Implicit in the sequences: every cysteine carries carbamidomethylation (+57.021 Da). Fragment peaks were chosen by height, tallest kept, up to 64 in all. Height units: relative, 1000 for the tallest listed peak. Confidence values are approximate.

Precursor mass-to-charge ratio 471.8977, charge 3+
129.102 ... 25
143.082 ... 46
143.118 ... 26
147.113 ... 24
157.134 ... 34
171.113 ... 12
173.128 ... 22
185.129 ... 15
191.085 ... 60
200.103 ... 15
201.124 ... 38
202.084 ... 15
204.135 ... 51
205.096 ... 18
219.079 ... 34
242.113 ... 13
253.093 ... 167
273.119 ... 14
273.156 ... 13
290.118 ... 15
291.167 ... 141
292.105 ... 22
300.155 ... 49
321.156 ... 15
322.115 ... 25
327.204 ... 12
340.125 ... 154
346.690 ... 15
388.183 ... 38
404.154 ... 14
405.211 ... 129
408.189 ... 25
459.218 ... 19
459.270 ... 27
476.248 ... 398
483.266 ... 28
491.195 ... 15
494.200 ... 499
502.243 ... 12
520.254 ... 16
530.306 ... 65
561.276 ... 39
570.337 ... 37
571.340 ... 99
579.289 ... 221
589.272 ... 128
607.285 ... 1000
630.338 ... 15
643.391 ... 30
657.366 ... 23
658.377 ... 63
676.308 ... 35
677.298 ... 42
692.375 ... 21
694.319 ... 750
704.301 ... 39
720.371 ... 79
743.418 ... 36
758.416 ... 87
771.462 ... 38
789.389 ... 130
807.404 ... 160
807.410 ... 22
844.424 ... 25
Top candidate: HDSPGLLSMANSGK 99%
PTMs: none; Calculated monoisotopic mass: 1412.6718 Da; Precursor error: -0.4 ppm; Intensity explained: 82%; Bonds covered: 11 of 13; Residues whose order the peaks leave open: H1-D2, P4-G5
What each peak is:
129.102,y1-H2O
143.118,GL-CO internal
147.113,y1
171.113,GL internal
173.128,LS-CO internal
191.085,SM-CO internal
201.124,LS internal
202.084,NS internal
204.135,y2
219.079,SM internal
242.113,SPG internal
253.093,b2
273.119,ANS internal
273.156,y3-H2O
290.118,SMA internal
291.167,y3
322.115,b3-H2O
340.125,b3
388.183,y4-NH3
405.211,y4
459.218,y5-NH3
476.248,y5
494.200,b5
579.289,a6
589.272,b6-H2O
607.285,b6
676.308,y7-H2O
677.298,y7-NH3
692.375,a7
694.319,y7
720.371,b7
789.389,b8-H2O
807.404,b8

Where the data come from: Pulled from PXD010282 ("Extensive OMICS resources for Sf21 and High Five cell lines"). Species in the dataset: Spodoptera frugiperda and Trichoplusia ni. Sample details: strain: High Five; material: cells; extract: tryptic peptides, high pH reversed-phase prefractionated; method: MaxQuant Andromeda peak list, HCD FTMS. Digestion enzyme: trypsin. The software merged each recognised isotope cluster into one peak at charge 1.